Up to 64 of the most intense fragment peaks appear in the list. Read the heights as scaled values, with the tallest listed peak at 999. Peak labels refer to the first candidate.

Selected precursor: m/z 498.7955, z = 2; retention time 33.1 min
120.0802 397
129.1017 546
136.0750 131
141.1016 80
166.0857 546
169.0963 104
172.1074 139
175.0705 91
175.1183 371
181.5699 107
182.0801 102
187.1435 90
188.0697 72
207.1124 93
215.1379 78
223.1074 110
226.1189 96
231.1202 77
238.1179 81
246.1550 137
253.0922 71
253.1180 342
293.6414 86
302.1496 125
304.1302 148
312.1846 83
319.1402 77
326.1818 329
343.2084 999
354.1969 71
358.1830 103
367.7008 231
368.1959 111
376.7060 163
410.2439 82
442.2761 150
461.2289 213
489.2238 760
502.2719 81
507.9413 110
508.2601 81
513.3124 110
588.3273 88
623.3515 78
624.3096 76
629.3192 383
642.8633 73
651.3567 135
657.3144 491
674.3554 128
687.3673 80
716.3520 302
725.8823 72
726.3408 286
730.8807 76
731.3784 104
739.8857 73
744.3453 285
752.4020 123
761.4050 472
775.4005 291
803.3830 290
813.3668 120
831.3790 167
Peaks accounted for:
- 326.1818: b6 2+
- 367.7008: b7-H2O 2+
- 376.7060: b7 2+
- 651.3567: b6
- 752.4020: b7
- 368.1959: b7-NH3 2+
- 226.1189: b2-NH3
- 312.1846: y6-H2O 2+
- 623.3515: y6-H2O
Candidates:
1. KNITGHTLL	0.60
2. other	0.40

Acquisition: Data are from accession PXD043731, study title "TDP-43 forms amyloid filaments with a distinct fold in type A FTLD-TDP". organism=Homo sapiens. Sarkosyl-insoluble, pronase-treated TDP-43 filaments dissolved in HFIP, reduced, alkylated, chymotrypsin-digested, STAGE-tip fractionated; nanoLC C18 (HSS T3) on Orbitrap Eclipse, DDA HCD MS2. Proteins were subjected to digestion with chymotrypsin. Spectra were acquired by HCD fragmentation; the instrument was Orbitrap Eclipse.